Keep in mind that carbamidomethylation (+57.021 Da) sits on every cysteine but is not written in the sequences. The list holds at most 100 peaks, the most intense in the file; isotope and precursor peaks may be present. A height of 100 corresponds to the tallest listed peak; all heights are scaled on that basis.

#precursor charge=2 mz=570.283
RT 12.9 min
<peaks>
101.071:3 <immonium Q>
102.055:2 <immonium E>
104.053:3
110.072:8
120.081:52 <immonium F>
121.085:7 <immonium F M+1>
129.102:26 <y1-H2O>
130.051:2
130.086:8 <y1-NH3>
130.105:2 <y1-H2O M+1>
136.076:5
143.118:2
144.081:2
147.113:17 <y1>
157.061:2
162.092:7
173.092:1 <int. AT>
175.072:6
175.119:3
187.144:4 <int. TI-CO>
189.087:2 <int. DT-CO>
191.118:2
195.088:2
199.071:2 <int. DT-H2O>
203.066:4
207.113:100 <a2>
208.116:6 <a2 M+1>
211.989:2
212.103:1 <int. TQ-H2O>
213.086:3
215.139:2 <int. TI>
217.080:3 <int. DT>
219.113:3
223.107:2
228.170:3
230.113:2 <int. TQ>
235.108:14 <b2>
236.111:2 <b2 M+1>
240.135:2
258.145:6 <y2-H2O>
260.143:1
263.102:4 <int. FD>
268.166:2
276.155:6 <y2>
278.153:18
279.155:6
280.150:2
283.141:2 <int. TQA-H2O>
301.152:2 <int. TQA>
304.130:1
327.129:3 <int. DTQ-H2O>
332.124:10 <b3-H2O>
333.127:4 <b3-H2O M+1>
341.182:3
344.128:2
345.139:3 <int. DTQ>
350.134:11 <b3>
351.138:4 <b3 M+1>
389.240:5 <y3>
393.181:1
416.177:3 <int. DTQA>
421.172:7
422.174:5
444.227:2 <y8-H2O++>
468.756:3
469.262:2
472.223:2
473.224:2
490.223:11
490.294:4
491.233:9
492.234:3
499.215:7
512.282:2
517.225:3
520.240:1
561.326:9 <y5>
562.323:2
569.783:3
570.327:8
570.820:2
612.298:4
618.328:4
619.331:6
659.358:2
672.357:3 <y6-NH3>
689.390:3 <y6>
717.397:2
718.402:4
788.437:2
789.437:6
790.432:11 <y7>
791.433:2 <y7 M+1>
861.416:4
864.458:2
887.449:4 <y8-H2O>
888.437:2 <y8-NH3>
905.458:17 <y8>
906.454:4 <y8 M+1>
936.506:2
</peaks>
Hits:
1. SFDTQATIEK | secure, 99%
Modified residues: none
Formula: C49H78N12O19
Monoisotopic mass: 1138.5506 Da
Bond coverage: 7 of 9
Protein match: Transaldolase (TAL1, P15019)
Residues: 114-123
Organism: Saccharomyces cerevisiae
Observed mass: 1138.551 Da
Residues the ladder does not order: S1-F2, A6-T7

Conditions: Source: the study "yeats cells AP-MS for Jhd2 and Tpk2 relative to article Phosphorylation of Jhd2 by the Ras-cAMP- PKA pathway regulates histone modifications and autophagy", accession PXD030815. The sample was obtained from Saccharomyces cerevisiae. The study asks how glucose availability, via the Ras-cAMP-PKA pathway, regulates histone H3K4 trimethylation through phosphorylation of the demethylase Jhd2 by the PKA subunit Tpk2. Affinity purification-mass spectrometry of tagged Jhd2 and Tpk2 from yeast was used to find interacting proteins and to map Jhd2 phosphorylation sites (S321, S340). Recorded for this sample: material: affinity-purified protein complexes from cell lysate; medium: YPD rich medium; time: grown to OD600 1.0; extract: anti-FLAG or IgG bead affinity purification, on-bead trypsin digest. Digest: trypsin. MS/MS on Q Exactive HF, fragmentation by HCD.